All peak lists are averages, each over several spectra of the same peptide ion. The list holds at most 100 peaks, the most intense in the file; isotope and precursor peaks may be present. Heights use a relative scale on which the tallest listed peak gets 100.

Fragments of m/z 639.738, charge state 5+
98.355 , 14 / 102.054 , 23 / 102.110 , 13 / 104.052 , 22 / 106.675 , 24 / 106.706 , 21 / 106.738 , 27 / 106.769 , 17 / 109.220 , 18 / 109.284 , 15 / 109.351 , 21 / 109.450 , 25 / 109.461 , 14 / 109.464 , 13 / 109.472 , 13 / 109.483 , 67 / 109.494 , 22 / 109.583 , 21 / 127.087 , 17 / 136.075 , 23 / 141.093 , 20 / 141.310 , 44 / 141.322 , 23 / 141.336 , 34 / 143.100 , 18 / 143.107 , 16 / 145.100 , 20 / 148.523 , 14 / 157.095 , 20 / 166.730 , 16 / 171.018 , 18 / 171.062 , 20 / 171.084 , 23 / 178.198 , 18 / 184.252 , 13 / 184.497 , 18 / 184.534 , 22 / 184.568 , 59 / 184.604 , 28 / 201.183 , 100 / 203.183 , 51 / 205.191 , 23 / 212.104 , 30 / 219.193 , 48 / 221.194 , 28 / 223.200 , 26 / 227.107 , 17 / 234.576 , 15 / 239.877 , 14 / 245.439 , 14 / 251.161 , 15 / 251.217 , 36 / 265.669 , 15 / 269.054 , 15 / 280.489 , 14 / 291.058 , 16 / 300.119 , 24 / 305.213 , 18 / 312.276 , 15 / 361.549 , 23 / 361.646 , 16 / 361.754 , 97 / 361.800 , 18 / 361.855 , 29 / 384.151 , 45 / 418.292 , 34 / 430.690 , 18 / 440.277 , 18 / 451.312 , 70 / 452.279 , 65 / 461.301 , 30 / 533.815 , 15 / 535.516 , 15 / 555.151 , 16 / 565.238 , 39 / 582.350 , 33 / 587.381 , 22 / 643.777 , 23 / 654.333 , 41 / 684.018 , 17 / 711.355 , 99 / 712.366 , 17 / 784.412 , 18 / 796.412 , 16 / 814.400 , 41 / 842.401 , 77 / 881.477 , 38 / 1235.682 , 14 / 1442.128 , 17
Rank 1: [iTRAQ8plex]-FSDGMLPNGDFELGPK[iTRAQ8plex]PSDMK[iTRAQ8plex] - 90%
PTMs: an iTRAQ 8-plex tag on the N-terminus, an iTRAQ 8-plex tag on K16 and an iTRAQ 8-plex tag on K21 | Theoretical neutral mass: 3193.6556 Da | Protein match: BIIDXI-like protein At5g11420 (At5g11420, Q9LYE7) | Protein positions: 23-43 | Taxon: Arabidopsis thaliana | Order not shown by the fragments: S2-D3, L6-K16, S18-D19
Peak identities: b4 = 711.355, b5 = 842.401, y1 = 451.312, b1 = 452.279, b3 = 654.333, a5 = 814.400, y5 = 881.477, y2 = 582.350, immonium E = 102.054, immonium M = 104.052, y4 = 784.412, tag ion = 305.213, b4 iso1 = 712.366

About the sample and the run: Taxonomy: Arabidopsis thaliana. Tandem mass spectra were obtained by HCD.